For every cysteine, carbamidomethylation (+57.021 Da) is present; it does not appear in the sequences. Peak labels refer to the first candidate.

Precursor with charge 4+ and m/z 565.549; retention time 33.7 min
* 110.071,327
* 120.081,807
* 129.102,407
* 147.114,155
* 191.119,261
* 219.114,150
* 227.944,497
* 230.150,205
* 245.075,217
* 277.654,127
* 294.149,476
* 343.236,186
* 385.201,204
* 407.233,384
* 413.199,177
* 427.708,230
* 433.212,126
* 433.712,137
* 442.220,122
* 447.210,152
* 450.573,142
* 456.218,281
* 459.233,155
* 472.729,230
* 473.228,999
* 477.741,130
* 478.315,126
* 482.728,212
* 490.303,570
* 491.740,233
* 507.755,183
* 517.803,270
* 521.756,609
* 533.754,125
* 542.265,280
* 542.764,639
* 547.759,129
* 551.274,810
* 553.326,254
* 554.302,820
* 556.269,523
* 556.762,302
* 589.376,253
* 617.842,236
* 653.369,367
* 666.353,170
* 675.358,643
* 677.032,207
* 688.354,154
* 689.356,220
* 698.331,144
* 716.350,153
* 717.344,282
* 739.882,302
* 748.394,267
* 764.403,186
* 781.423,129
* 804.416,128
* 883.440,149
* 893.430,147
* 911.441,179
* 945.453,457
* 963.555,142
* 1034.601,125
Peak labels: 110.071: immonium H, 120.081: immonium F, 129.102: y1-H2O, 147.114: y1, 230.150: y2-CH4SO, 277.654: y4++, 294.149: y2, 343.236: y3-CH4SO, 407.233: y3, 450.573: b12+++, 478.315: b4, 490.303: y4-CH4SO, 517.803: b9++, 553.326: b10++, 554.302: y4, 589.376: y5-CH4SO, 617.842: b11++, 653.369: y5, 666.353: b12-H2O++, 675.358: b12++, 739.882: b13++, 764.403: y6-NH3, 781.423: y6, 963.555: b8, 1034.601: b9
Proposed peptides: {"KLVHDKELAAEDEQVFLM[+15.9949]K": "99%"}
PTMs: oxidation on M18; Chemical formula: C100H163N25O32S; Share of listed intensity explained: 42%; Backbone bonds with an ion: 12 of 18; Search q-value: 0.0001; Precursor neutral mass: 2258.167 Da; Residues the ladder does not order: K1-H4, D5-L8

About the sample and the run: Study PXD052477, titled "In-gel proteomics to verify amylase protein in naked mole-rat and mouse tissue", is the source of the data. The study's record names Mus musculus and Heterocephalus glaber. The study asks how naked mole-rat hearts handle glycogen under anoxia and whether amylase protein is present in naked mole-rat and mouse organs. Heart, liver and brain homogenates from both species were separated by SDS-PAGE, and bands in the expected amylase size ranges were excised and analysed by proteomics to verify amylase. Sample conditions: extract: in-gel tryptic digest. Proteins were subjected to digestion with trypsin. Measured on Orbitrap Exploris 480 (HCD).